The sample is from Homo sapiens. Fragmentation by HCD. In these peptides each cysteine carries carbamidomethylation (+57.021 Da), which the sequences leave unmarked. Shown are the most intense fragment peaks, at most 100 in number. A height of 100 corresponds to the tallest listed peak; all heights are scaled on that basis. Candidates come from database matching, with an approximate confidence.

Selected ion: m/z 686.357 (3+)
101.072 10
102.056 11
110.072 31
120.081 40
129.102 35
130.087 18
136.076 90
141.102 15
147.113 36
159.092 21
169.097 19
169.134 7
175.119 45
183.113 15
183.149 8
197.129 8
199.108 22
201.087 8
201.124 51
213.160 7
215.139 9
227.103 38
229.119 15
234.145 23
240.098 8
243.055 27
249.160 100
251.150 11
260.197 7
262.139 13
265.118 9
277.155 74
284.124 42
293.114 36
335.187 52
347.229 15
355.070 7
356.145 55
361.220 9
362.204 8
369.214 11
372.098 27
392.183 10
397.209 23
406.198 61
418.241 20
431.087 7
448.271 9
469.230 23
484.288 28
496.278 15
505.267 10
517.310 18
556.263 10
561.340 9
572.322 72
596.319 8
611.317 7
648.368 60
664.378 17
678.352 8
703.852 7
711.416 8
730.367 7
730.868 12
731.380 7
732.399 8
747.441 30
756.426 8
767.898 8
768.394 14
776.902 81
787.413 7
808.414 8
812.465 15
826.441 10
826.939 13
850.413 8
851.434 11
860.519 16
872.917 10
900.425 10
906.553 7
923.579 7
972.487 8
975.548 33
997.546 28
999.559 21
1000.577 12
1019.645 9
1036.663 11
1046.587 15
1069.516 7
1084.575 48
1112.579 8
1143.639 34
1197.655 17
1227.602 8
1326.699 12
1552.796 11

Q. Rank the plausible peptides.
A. IYEVPEELSGQTNIHLSK
How sure: 99%

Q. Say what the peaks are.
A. immonium Q 101.072, immonium E 102.056, immonium H 110.072, y1-H2O+ 129.102, y1-NH3+ 130.087, immonium Y 136.076, y1+ 147.113, y2+ 234.145, a2+ 249.160, b2+ 277.155, y3+ 347.229, int PEE 356.145, int YEV 392.183, b3+ 406.198, int PEEL 469.230, y4+ 484.288, b4+ 505.267, int PEELS 556.263, y6+ 711.416, y14-H2O++ 767.898, y14-NH3++ 768.394, y14++ 776.902, y7+ 812.465, y15++ 826.441, y15++ M+1 826.939, y17++ 972.487, y9+ 997.546, y10+ 1084.575, y11+ 1197.655, b11-H2O+ 1227.602, y12+ 1326.699, y14+ 1552.796

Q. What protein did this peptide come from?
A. Calpain-2 catalytic subunit (CAPN2, P17655), residues 433 to 450.

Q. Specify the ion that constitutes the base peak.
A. m/z 249.160: a2+, the first 2 residues (IY), charge 1+, minus CO.

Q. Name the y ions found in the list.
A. y1, y2, y3, y4, y6, y7, y9, y10, y11, y12, y14, y15 and y17.

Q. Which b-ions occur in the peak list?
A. b2, b3 and b4.